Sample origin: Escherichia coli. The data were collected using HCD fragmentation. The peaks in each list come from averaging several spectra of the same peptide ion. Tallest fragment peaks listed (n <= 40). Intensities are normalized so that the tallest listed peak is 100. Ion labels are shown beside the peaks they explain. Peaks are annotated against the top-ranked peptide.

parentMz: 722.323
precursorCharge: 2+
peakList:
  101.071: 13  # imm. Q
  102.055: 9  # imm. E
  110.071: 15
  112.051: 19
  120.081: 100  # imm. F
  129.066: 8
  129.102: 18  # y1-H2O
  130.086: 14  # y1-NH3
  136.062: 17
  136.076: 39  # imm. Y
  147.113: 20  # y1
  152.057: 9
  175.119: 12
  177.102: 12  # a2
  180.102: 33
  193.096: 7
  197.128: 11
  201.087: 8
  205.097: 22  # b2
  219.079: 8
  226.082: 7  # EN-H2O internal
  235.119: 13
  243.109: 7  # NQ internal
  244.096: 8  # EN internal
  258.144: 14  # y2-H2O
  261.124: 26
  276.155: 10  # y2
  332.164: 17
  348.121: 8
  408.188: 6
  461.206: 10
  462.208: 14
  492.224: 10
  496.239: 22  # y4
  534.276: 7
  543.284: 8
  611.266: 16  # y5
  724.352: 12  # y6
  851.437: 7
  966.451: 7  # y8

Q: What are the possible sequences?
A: FGGSENQLDGYEK - 99%

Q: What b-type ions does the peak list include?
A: b2.

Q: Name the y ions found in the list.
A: y1, y2, y4, y5, y6 and y8.

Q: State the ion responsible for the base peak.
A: m/z 120.081, ion imm. F, the immonium ion of phenylalanine.

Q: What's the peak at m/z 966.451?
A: It is y8 at m/z 966.451: the last 8 residues (NQLDGYEK), charge 1+.